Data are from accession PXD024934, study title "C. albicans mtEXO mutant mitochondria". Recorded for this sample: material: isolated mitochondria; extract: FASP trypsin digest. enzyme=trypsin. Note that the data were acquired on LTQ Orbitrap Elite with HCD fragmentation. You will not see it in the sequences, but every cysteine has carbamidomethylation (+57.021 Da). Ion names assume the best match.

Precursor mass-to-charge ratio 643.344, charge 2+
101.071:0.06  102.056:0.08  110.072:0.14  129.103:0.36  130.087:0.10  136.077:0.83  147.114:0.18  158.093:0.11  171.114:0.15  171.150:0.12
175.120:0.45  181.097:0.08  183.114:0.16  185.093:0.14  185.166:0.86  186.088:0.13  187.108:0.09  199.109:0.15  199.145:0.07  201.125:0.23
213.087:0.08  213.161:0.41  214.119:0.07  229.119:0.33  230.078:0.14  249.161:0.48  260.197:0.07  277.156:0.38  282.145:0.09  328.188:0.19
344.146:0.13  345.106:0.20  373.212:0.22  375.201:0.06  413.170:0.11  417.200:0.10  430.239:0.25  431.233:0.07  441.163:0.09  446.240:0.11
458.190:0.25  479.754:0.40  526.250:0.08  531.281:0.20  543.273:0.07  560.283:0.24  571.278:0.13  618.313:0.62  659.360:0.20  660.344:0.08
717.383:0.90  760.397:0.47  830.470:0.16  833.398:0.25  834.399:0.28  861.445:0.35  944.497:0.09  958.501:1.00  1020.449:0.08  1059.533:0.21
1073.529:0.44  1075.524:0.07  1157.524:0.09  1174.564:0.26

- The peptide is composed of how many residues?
  12 residues in total.

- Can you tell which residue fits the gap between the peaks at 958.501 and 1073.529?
  The peaks are 115.028 apart, matching aspartate (D) with residue mass 115.027.

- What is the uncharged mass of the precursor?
  1284.673 Da, calculated as (m/z − 1.00728) × 2.

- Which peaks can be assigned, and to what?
  y1 175.120
y3 375.201
y4 446.240
y5 560.283
y7 760.397
y8 861.445
y9 958.501
y9²⁺ 479.754
y10 1073.529
b2 213.161
b3 328.188
y1-NH3 158.093
a2 185.166
E immonium 102.056

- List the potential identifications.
  1. VLDPTTVNAAER: very high

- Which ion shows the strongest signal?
  The annotation at m/z 958.501 is y9, which stands for the last 9 residues (PTTVNAAER), charge 1+.

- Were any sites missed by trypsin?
  Missed cleavages: none.